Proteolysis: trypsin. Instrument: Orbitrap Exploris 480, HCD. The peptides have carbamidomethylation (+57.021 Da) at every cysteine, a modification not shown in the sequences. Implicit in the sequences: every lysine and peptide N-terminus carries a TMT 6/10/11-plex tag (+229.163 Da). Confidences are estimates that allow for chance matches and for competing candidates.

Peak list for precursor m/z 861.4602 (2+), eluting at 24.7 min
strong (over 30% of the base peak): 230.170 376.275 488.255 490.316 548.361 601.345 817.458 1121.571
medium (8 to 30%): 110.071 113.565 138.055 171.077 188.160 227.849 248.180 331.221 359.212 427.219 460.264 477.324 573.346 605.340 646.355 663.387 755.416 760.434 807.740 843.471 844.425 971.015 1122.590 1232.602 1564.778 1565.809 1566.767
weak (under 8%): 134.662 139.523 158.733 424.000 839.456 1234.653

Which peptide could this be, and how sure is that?
EELPGQSFDNK
Posterior probability: 99%

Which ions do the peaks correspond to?
230.17 intact tag
331.22 a1
359.21 b1
376.28 y1
460.26 a2
488.26 b2
490.32 y2
573.35 a3
601.35 b3
605.34 y3
755.42 b5
839.46 y5
1121.57 y8
1232.60 b9
1234.65 y9

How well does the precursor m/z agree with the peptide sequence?
By calculation the m/z is 861.4592, which means an error of +1.2 ppm.

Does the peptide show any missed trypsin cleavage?
No.

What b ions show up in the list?
b1, b2, b3, b5 and b9.

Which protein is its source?
Isoform 2 of Chordin-like protein 1 (CHRDL1, Q9BU40-3), residues 250 to 260 (other genes whose proteins hold it: 1).